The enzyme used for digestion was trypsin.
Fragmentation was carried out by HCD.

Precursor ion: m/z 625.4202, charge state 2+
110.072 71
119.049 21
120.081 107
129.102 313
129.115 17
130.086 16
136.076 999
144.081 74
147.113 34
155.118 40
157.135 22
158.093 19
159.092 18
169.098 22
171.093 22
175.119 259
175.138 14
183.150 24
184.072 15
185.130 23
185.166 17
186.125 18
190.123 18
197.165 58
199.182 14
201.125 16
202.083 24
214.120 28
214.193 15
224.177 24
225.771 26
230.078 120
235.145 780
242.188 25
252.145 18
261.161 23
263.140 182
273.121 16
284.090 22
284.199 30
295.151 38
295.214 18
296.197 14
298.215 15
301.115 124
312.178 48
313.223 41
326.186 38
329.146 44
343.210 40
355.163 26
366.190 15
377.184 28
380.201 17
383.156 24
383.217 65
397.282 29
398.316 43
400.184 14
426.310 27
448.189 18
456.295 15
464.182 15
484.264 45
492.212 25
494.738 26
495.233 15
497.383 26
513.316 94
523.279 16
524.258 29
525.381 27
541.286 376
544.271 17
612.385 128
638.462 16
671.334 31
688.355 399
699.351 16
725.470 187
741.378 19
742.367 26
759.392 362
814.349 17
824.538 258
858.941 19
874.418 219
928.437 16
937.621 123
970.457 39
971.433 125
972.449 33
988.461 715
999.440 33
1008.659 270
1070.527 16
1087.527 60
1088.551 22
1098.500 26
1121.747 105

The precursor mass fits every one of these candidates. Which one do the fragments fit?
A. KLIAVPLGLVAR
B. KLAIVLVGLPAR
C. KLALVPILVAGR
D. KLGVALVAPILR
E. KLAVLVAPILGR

Option B.

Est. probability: 99%
Matched peaks: 175.119 (y1), 343.210 (y3), 456.295 (y4), 513.316 (y5), 612.385 (y6), 725.470 (y7), 824.538 (y8), 937.621 (y9), 1008.659 (y10), 1121.747 (y11), 242.188 (b2), 313.223 (b3), 426.310 (b4), 525.381 (b5), 638.462 (b6), 158.093 (y1-NH3), 326.186 (y3-NH3), 224.177 (b2-H2O), 295.214 (b3-H2O), 296.197 (b3-NH3), 214.193 (a2), 398.316 (a4), 497.383 (a5), 284.199 (internal AIV), 298.215 (internal LAI), 397.282 (internal LAIV), 129.115 (imm. R)